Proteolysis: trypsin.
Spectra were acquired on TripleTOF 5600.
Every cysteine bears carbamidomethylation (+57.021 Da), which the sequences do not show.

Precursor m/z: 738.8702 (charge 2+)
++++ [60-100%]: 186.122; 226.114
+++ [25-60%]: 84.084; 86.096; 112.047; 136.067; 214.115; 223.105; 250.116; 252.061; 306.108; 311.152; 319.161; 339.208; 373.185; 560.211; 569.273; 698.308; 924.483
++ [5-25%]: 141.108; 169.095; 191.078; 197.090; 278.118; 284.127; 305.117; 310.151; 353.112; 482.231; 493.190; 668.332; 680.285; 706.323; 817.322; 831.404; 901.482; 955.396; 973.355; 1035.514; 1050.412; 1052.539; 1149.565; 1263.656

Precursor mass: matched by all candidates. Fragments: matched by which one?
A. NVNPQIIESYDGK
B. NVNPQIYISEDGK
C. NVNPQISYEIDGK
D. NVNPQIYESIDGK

A - NVNPQIIESYDGK. Matched b and y ions: 7 for A, 5 for B, 5 for C and 5 for D.

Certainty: high
Annotated peaks: 86.096 [immonium L/I] | 186.122 [a2] | 197.090 [b2-NH3] | 214.115 [b2] | 310.151 [b3-H2O] | 319.161 [y3] | 339.208 [int PQI] | 482.231 [y4] | 569.273 [y5] | 680.285 [y6-H2O] | 698.308 [y6] | 924.483 [y8] | 1035.514 [y9-NH3] | 1052.539 [y9] | 1149.565 [y10] | 1263.656 [y11]